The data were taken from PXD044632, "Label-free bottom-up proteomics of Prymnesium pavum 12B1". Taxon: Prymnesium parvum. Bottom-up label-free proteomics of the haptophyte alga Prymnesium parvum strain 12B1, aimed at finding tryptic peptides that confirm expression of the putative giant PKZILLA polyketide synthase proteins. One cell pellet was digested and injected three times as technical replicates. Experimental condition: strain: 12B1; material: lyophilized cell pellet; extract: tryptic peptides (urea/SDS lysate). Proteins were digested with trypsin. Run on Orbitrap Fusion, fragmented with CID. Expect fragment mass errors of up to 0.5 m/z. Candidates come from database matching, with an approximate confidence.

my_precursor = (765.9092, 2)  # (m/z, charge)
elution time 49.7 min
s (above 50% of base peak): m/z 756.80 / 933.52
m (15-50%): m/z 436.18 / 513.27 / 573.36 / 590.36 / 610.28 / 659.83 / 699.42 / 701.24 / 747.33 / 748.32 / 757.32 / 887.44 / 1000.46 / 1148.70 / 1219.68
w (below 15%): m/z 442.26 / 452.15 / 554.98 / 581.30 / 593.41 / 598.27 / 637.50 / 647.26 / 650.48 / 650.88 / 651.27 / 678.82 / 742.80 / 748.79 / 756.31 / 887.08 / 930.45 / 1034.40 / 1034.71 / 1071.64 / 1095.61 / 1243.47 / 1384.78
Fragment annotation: 933.52 -> y8, 756.80 -> prec-H2O++, 1148.70 -> y10, 590.36 -> y5, 659.83 -> y12++, 573.36 -> y5-NH3, 610.28 -> y11++, 1219.68 -> y11, 1034.71 -> y9, 581.30 -> b6-NH3, 598.27 -> b6, 1384.78 -> b13
Peptide candidates: {"VLVANTPMDTDKVK": 0.99}
Formula: C66H115N17O22S | Calculated mass: 1529.8123 Da | Bonds covered: 7 of 13 | Source protein: CCT-beta (AB1Y20_021935, A0AB34JHG8) | Position in protein: 238-251 | Protein's organism: Prymnesium parvum | Observed mass: 1529.804 Da | Order not shown by the fragments: V1-L2, P7-D9, T10-V13